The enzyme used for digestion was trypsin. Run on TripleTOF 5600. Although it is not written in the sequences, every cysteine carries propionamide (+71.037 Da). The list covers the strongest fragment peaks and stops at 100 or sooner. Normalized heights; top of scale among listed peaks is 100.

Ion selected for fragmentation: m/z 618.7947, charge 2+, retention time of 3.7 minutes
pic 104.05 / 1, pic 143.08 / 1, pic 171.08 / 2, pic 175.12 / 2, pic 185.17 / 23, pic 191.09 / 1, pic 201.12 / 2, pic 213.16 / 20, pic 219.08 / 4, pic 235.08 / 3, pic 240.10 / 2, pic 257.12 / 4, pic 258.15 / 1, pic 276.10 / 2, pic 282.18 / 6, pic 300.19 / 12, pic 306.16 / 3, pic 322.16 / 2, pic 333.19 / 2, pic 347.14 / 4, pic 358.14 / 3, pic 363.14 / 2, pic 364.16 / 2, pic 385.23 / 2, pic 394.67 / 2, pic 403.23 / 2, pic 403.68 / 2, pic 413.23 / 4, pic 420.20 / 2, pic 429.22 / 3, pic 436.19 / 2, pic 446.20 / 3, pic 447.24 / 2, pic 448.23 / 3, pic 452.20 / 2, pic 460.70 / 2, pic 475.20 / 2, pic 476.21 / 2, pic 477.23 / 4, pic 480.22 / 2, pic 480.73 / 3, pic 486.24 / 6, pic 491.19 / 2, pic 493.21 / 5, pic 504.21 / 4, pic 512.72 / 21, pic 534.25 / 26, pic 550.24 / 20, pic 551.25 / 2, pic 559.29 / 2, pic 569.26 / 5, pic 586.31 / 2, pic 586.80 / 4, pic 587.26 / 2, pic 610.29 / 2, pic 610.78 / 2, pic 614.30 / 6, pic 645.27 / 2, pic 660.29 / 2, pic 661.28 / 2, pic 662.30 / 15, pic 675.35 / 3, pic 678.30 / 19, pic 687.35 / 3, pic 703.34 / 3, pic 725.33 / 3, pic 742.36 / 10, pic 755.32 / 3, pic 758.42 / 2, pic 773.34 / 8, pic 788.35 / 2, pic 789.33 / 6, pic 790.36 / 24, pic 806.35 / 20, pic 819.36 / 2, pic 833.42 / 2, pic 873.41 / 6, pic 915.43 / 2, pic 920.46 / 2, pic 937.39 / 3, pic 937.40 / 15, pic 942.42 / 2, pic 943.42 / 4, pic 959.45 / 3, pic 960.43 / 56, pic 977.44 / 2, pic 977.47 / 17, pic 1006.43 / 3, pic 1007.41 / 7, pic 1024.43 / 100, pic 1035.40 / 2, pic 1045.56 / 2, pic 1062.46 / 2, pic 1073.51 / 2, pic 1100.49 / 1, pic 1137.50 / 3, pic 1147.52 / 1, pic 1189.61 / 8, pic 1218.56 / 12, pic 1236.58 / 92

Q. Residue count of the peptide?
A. Length: 11 residues.

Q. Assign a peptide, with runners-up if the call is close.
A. VISMQQGGNM[Oxidation]R
Estimated probability: 0.98
Could also be: none in contention

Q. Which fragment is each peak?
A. 175.12 y1 | 322.16 y2 | 436.19 y3 | 493.21 y4 | 550.24 y5 | 678.30 y6 | 806.35 y7 | 403.68 y7++ | 937.40 y8 | 1024.43 y9 | 512.72 y9++ | 1137.50 y10 | 569.26 y10++ | 213.16 b2 | 300.19 b3 | 559.29 b5 | 687.35 b6 | 915.43 b9 | 1062.46 b10 | 429.22 y4-CH4SO | 486.24 y5-CH4SO | 614.30 y6-CH4SO | 661.28 y6-NH3 | 742.36 y7-CH4SO | 789.33 y7-NH3 | 460.70 y8-NH3++ | 960.43 y9-CH4SO | 1006.43 y9-H2O | 1007.41 y9-NH3 | 504.21 y9-NH3++ | 1073.51 y10-CH4SO | 282.18 b3-H2O | 413.23 b4-H2O | 185.17 a2 | 586.80 parent-CH4SO++ | 610.29 parent-NH3++ | 1236.58 parent | 201.12 int. IS | 219.08 int. SM | 475.20 int. SMQQ

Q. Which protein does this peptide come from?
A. creatine kinase (ckma, A0A8C4GJ74), residues 237 to 247.

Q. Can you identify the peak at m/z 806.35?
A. It is y7 at m/z 806.35: the last 7 residues (QQGGNMR), charge 1+.

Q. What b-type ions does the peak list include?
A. b2, b3, b5, b6, b9 and b10.

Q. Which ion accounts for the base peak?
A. At m/z 1024.43 the ion is y9, which denotes the last 9 residues (SMQQGGNMR), charge 1+.